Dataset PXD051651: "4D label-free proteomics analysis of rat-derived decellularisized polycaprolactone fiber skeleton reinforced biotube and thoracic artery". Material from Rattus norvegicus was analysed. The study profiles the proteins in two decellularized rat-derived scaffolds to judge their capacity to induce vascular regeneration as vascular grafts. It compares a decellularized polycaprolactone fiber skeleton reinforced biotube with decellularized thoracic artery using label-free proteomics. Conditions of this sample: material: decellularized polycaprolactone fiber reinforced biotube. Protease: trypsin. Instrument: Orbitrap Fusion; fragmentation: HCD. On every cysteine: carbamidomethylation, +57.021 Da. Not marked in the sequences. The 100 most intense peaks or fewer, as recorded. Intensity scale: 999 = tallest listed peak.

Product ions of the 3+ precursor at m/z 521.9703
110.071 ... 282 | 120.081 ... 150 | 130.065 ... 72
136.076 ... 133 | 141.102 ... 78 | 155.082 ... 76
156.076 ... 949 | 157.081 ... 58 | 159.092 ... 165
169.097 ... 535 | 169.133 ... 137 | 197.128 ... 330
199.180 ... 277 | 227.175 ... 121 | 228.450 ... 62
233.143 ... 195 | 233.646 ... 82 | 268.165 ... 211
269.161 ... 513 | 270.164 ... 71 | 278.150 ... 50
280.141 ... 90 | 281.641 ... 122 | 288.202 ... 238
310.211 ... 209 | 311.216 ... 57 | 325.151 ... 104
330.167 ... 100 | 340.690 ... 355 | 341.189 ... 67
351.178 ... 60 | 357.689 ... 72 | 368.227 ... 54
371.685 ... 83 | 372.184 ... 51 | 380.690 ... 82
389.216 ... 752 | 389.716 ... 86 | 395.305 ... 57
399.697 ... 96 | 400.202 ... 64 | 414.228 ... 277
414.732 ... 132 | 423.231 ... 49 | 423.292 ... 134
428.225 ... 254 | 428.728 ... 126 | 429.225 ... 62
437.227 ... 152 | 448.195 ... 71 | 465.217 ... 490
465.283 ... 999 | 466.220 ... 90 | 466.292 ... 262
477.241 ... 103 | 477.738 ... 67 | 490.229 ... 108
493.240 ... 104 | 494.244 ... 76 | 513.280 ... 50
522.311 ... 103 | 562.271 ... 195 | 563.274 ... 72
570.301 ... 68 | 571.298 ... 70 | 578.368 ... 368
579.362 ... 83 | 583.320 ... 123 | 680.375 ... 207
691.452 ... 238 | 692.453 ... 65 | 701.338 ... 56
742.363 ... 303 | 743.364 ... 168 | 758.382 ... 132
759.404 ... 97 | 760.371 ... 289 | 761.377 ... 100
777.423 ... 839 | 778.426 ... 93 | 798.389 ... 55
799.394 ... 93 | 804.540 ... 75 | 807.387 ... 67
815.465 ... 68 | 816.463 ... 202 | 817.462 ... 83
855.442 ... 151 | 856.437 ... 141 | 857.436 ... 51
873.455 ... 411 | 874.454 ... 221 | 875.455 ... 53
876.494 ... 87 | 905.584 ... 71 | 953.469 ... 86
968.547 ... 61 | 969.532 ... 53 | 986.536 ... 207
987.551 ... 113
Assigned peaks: 156.076 y1 +H; 269.161 y2 +I; 368.227 y3 +V; 465.283 y4 +P; 233.143 y4++; 578.368 y5 +L; 691.452 y6 +L; 804.540 y7 +L; 905.584 y8 +T; 280.141 b3 +AAH; 351.178 b4 +A; 465.217 b5 +N; 562.271 b6 +P; 281.641 b6++; 330.167 b7++ +P; 760.371 b8 +T; 380.690 b8++; 873.455 b9 +L; 437.227 b9++; 986.536 b10 +L; 448.195 b5-NH3; 742.363 b8-H2O; 371.685 b8-H2O++; 855.442 b9-H2O; 428.225 b9-H2O++; 968.547 b10-H2O; 969.532 b10-NH3; 169.133 internal PV-CO; 197.128 internal PV; 199.180 internal LL-CO; 227.175 internal LL; 310.211 internal LPV; 110.071 imm H; 157.081 y1 13C; 233.646 y4++ 13C; 270.164 y2 13C; 311.216 internal LPV 13C; 372.184 b8-H2O++ 13C; 428.728 b9-H2O++ 13C; 466.220 b5 13C; 563.274 b6 13C; 692.453 y6 13C; 743.364 b8-H2O 13C; 761.377 b8 13C; 874.454 b9 13C; 875.455 b9 13C2
Best candidate: AAHANPPTLLLPVIH
Confidence in the match: 99%
PTMs: none
Backbone bonds with an ion: 12 of 14
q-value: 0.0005
Source protein: Mannosyl-oligosaccharide glucosidase (Mogs, O88941)
Location: 504-518
Neutral mass: 1562.889 Da
Cleavage: one end was not made by the enzyme